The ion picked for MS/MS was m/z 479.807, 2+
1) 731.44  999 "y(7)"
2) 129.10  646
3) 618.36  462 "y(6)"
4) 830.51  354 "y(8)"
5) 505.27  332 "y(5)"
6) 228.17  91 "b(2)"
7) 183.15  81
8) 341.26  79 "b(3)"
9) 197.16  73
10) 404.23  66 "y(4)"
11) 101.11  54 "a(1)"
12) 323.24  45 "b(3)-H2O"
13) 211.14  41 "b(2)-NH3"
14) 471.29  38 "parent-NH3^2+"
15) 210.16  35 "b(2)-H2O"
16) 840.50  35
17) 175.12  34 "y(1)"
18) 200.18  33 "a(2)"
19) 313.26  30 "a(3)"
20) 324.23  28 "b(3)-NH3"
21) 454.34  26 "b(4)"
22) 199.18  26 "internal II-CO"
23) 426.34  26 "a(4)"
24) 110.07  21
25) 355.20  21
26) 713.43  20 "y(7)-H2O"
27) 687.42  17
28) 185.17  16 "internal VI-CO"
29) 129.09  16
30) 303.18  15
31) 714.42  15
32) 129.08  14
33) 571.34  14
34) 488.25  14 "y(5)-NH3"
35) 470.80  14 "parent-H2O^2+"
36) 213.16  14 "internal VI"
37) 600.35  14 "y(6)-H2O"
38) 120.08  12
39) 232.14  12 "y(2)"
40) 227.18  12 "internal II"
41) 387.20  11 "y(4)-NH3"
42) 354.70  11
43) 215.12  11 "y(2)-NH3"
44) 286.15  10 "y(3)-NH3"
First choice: KVIITTAGR, very strong
Mods: none; Elemental formula: C42H79N13O12; Calculated mass: 957.5971 Da; Backbone bonds with an ion: 7 of 8; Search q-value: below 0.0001; Protein: DNA-directed RNA polymerase subunit beta' (rpoC, B2UQY1); Position in protein: 581-589; Measured neutral mass: 957.599 Da; Order not fixed by the main ion series: T6-A7

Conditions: The material is from Akkermansia muciniphila ATCC BAA-835. Sample details: strain: MucT (ATCC BAA-835); material: cells; medium: basal medium; treatment: vehicle control; time: 21 h. Protease for the digest: trypsin. Spectra from Orbitrap Exploris 480, fragmentation method HCD.